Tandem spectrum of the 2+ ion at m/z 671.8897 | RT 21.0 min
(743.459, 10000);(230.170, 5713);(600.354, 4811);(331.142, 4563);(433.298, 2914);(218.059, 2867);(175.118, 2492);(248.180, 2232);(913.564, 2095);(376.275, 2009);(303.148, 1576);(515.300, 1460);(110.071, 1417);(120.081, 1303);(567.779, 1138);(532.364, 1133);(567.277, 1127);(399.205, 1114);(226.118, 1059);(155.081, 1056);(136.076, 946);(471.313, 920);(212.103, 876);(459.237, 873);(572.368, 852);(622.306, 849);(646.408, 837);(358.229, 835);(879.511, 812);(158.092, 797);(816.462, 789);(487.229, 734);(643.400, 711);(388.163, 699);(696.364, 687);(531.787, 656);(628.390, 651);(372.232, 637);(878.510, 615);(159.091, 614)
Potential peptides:
1) C(+57.02)GIVGLPNVGK(+229.16) (confidence 99%)
Modifications: carbamidomethylation on C1 and a TMT 6/10/11-plex tag on K11; Molecular formula: C56[13C]4H104N15[15N]O16S; Calculated monoisotopic mass: 1341.7641 Da; Share of listed intensity explained: 55%; Cleavages seen: 9 of 10; Protein: Ribosome-binding ATPase YchF (ychF, A0A3T1CIM8); Position in protein: 5-15
Identified fragments: y5 = 743.459 | whole tag = 230.170 | b3 = 331.142 | y2 = 433.298 | b2 = 218.059 | y7 = 913.564 | y1 = 376.275 | a3 = 303.148 | y3 = 532.364 | int PN = 212.103 | a5 = 459.237 | y4 = 646.408 | b5 = 487.229 | y5(2+) = 372.232

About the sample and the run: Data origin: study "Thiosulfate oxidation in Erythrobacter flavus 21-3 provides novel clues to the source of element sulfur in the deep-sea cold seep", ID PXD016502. The sample originates from Qipengyuania flava. The study asks how the cold-seep bacterium Erythrobacter flavus 21-3, which lacks the Sox complex, oxidises thiosulfate and makes zero-valent sulfur. TMT proteomics compared cells grown in 2216E medium with or without 40 mM thiosulfate, harvested at 18 h and 36 h, in three biological replicates. Candidate genes were then tested with knockout mutants. Experimental condition: strain: 21-3; genome: CP032228; material: cells; genotype: wild type; medium: 2216E marine broth in artificial seawater. The enzyme used for digestion was trypsin. MS/MS on Q Exactive Plus, fragmentation by HCD.